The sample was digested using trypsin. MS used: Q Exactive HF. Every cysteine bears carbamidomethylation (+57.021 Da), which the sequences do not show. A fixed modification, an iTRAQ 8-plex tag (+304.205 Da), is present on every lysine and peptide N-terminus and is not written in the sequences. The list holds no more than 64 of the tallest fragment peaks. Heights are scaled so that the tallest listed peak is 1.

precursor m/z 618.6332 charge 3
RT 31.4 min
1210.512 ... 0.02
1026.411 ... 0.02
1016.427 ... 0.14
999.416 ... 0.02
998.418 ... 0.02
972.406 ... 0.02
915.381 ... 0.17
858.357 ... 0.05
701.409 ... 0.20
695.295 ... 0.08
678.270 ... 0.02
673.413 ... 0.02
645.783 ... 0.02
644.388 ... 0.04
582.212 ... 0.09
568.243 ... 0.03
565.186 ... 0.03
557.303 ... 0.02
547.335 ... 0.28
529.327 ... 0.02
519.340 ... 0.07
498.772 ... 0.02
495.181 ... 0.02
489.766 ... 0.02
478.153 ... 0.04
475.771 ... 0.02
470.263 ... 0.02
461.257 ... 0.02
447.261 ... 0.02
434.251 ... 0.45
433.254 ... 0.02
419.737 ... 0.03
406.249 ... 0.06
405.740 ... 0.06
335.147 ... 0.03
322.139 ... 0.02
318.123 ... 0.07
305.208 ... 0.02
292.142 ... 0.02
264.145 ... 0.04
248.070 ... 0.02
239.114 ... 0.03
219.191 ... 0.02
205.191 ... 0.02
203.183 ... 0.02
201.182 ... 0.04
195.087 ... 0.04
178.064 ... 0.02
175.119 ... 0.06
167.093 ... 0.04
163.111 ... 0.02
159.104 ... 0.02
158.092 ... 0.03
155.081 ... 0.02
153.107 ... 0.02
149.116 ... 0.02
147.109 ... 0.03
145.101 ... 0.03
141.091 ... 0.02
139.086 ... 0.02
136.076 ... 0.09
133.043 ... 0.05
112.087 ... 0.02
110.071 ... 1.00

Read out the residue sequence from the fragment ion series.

With a charge of 3+, the precursor at m/z 618.6332 amounts to 1852.878 Da as a neutral molecule.

With water plus a proton (19.018) as the starting point, the y ladder from the C-terminus reads:
y1 175.119: +156.101 = R
y2 335.147: +160.028 = C(+57.02)
y3 495.181: +160.034 = C(+57.02)
y4 582.212: +87.031 = S
y5 695.295: +113.083 = L/I
y6 858.357: +163.062 = Y
y7 915.381: +57.024 = G
y8 1016.427: +101.046 = T
y10 1210.512: +194.085 = a gap that fits G + H (order open)
How far from the last y ion to MH+? 643.37 = a gap (residues unknown)

b ions: N-terminus first, starting mass one proton (1.007):
b1 434.251: +433.244 = E with the terminal +304.21
b2 547.335: +113.084 = L/I
b3 644.388: +97.053 = P
b4 701.409: +57.021 = G

Between the cleavages of b 701.409 and y 1016.427, by the precursor mass: 137.06 = H

The matched peptide reads ELPGHTGYLSCCR and has a calculated mass of 1852.887 Da. Telling L from I takes more than these masses.

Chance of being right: 99%
Peaks accounted for:
175.119: y1
335.147: y2
495.181: y3
582.212: y4
695.295: y5
858.357: y6
915.381: y7
1016.427: y8
1210.512: y10
434.251: b1
547.335: b2
644.388: b3
701.409: b4
419.737: b5^2
470.263: b6^2
498.772: b7^2
158.092: y1-NH3
318.123: y2-NH3
478.153: y3-NH3
565.186: y4-NH3
678.270: y5-NH3
998.418: y8-H2O
999.416: y8-NH3
568.243: y9-H2O^2
529.327: b2-H2O
461.257: b6-H2O^2
489.766: b7-H2O^2
519.340: a2
673.413: a4
155.081: int(PG)
167.093: int(GH-CO)
195.087: int(GH)
239.114: int(HT)
248.070: int(SC)
292.142: int(PGH)
322.139: int(TGY)
110.071: imm(H)
112.087: imm(R-NH3)
133.043: imm(C(cam))
136.076: imm(Y)